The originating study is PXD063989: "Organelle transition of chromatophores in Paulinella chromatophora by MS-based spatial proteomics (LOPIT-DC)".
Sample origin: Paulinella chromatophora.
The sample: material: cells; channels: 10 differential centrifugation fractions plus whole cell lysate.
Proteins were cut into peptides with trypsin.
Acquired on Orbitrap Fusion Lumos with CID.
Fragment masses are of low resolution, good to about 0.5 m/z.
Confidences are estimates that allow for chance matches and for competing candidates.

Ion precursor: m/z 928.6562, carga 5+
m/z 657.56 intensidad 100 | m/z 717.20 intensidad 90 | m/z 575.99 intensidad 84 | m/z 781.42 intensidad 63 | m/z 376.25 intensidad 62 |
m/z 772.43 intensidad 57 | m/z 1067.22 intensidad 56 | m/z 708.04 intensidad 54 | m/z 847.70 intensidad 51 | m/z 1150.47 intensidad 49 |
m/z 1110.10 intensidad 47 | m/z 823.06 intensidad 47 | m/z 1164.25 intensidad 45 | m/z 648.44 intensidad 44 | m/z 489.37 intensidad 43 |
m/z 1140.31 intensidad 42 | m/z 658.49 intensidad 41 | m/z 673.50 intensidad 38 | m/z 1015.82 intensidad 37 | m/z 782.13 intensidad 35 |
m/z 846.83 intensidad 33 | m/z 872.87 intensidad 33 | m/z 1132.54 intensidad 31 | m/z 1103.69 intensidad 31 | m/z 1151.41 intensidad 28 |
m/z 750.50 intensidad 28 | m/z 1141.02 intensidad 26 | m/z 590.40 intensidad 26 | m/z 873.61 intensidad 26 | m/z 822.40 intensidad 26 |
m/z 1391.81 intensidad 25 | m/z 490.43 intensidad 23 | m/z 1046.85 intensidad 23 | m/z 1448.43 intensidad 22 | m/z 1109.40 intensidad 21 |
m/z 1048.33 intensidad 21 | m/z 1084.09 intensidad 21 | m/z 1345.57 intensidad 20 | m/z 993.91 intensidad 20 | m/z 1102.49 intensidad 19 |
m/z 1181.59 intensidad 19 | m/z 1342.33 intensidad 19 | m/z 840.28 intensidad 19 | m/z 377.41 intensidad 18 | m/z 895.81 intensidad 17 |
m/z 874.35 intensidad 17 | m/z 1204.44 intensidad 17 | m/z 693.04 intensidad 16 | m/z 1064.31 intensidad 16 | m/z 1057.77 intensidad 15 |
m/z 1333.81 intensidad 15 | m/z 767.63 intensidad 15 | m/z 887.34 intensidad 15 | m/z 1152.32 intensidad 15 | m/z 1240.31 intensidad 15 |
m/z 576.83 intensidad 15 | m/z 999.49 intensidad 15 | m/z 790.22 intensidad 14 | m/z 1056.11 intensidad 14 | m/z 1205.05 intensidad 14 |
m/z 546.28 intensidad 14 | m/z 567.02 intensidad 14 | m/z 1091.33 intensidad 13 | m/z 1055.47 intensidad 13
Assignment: (tmt)-ITAGTVDQSDQSFLDDDQIEAGFVLTC(cam)VAYPTSDC(cam)TIK(tmt) 0.90
PTMs: a TMT 6/10/11-plex tag on the N-terminus, carbamidomethylation on C27, carbamidomethylation on C35 and a TMT 6/10/11-plex tag on K38 | Calculated mass: 4638.2399 Da | Precursor mass error: +1.0 ppm | Matched intensity: 39% | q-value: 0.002 | Residues the ladder does not order: I1-T5, Q8-S9, D10-Q11, S12-I19, G22-F23, C27-V28, P31-D34
Ions assigned:
376.25  y_1
377.41  y_1 isotope
489.37  y_2
575.99  y_8 2+
590.40  y_3
657.56  y_9 2+
673.50  b_5
693.04  y_10 2+
750.50  y_4
772.43  b_6
822.40  y_12 2+
887.34  b_7
1102.49  b_9
1140.31  b_19 2+
1150.47  y_8
1151.41  y_8 isotope
1204.44  b_20 2+
1240.31  b_21 2+
1342.33  b_23 2+
1345.57  b_11
1391.81  b_24 2+
1448.43  b_25 2+